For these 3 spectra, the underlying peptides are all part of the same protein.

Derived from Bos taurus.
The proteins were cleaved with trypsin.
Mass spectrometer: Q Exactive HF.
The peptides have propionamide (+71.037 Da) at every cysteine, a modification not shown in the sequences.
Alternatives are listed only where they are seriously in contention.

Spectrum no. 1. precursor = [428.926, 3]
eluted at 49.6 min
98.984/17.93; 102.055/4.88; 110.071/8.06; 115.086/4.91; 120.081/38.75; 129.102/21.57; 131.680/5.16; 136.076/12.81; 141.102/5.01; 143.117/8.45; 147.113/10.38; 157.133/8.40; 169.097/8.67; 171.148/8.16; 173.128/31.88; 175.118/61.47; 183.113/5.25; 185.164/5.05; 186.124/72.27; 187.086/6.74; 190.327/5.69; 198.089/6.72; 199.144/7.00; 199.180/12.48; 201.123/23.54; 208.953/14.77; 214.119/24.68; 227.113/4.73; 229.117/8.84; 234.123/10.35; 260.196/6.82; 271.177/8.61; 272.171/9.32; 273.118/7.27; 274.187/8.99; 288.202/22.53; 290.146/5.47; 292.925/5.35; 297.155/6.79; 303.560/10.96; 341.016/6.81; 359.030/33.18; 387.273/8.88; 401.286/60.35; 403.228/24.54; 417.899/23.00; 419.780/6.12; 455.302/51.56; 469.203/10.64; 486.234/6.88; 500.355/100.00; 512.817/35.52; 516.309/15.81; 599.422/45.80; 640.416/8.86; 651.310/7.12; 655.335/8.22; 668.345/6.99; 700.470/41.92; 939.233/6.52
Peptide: NVGSAGVTVVIIR
How sure: 0.99
Interpreted peaks: VV-CO internal = 171.148, VT-CO internal = 173.128, y1 = 175.118, VT-H2O internal = 183.113, a2 = 186.124, VV internal = 199.144, VT internal = 201.123, b2 = 214.119, y2-NH3 = 271.177, GSAG internal = 273.118, y2 = 288.202, y3 = 401.286, y8-H2O++ = 419.780, b6-NH3 = 469.203, b6 = 486.234, y4 = 500.355, y5 = 599.422, y6 = 700.470

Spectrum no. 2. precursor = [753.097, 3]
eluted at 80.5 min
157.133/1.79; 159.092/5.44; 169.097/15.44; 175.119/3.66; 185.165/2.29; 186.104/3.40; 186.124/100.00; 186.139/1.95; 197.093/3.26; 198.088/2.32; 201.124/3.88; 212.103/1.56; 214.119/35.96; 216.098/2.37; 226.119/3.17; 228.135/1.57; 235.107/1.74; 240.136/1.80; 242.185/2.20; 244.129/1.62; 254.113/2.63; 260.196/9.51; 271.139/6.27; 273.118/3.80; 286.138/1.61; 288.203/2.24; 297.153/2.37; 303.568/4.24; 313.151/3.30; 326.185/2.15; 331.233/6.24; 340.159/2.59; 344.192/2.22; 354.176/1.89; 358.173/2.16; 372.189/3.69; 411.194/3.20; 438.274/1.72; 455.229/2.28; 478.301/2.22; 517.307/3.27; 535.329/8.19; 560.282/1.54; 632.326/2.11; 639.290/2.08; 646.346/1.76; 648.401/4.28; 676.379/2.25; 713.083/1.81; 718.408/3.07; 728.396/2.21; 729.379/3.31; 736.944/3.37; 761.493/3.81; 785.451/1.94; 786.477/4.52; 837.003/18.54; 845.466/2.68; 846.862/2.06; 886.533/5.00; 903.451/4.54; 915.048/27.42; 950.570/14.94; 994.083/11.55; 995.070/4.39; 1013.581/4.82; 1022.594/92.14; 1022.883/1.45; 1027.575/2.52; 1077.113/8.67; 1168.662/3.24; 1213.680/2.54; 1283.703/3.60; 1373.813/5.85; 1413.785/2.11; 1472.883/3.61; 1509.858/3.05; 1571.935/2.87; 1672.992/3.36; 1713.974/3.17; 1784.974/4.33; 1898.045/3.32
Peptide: NVGSAGVTVVIIRDDLLGFALK
How sure: 0.90
Interpreted peaks: a2 = 186.124, b2-NH3 = 197.093, GSA-H2O internal = 198.088, VT internal = 201.124, b2 = 214.119, GSA internal = 216.098, VGS-H2O internal = 226.119, AGV internal = 228.135, y2-H2O = 242.185, VGS internal = 244.129, b3-NH3 = 254.113, y2 = 260.196, b3 = 271.139, GSAG internal = 273.118, y3 = 331.233, b4-H2O = 340.159, b4 = 358.173, b5-H2O = 411.194, y4 = 478.301, y5 = 535.329, y6 = 648.401, y13++ = 736.944, y7 = 761.493, y14++ = 786.477, y15++ = 837.003, y16++ = 886.533, y17++ = 915.048, y18++ = 950.570, y19++ = 994.083, y20-H2O++ = 1013.581, y20++ = 1022.594, y12 = 1373.813, y13 = 1472.883, y14 = 1571.935, y15 = 1672.992

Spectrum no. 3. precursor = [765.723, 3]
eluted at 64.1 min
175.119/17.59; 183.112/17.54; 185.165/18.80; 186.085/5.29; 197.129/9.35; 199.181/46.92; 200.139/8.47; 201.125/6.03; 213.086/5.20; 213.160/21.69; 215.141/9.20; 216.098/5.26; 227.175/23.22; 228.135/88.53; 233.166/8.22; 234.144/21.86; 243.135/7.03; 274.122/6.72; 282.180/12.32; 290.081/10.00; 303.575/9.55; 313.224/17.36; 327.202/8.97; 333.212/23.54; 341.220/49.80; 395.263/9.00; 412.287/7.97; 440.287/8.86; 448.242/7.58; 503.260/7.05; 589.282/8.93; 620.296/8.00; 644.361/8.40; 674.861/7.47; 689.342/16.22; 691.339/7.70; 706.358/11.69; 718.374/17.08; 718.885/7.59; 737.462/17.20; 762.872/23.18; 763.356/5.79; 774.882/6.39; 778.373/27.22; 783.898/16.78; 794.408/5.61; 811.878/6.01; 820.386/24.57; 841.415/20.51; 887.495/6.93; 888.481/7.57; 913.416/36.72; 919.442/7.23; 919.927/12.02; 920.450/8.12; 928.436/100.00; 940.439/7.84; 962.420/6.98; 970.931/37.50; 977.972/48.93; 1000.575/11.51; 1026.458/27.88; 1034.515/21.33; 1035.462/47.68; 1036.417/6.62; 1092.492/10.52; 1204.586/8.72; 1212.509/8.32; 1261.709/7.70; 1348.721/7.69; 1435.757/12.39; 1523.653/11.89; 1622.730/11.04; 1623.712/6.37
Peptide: GAVLVCDMSSNFLSRPVDVSK
How sure: 0.99
Interpreted peaks: LS-H2O internal = 183.112, VL-CO internal = 185.165, PV internal = 197.129, a3 = 200.139, LS internal = 201.125, VL internal = 213.160, b3 = 228.135, y2 = 234.144, VC internal = 274.122, CD internal = 290.081, a4 = 313.224, y3 = 333.212, b4 = 341.220, b5 = 440.287, y4 = 448.242, y6 = 644.361, y12++ = 674.861, y13++ = 718.374, y14++ = 783.898, y15++ = 841.415, y8 = 887.495, y16-H2O++ = 919.442, y16-NH3++ = 919.927, y16++ = 928.436, y17++ = 977.972, y9 = 1000.575, y18++ = 1034.515, y12 = 1348.721, y13 = 1435.757

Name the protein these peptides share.
Phosphoserine aminotransferase (PSAT1, A0A3S5ZPF7).

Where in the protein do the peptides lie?
GAVLVCDMSSNFLSRPVDVSK (238-258), NVGSAGVTVVIIR (269-281), NVGSAGVTVVIIRDDLLGFALK (269-290).

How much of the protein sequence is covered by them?
The covered part amounts to 43 of 438 residues (10%).